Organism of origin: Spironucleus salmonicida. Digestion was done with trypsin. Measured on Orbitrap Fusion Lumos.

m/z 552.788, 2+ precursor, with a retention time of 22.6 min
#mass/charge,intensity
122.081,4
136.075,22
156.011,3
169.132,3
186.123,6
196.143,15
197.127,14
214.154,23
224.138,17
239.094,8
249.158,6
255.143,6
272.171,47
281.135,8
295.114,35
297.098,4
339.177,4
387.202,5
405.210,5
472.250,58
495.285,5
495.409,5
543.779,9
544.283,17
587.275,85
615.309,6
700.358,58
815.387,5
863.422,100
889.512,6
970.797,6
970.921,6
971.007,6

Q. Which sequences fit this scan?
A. {"QLYIDAEPR": 0.99}

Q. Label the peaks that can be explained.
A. imm. Y = 136.075; a2 = 214.154; b2-H2O = 224.138; y2-NH3 = 255.143; y2 = 272.171; b3-H2O = 387.202; b3 = 405.210; y4 = 472.250; prec-H2O(2+) = 543.779; y5 = 587.275; b5-H2O = 615.309; y6 = 700.358; b7-H2O = 815.387; y7 = 863.422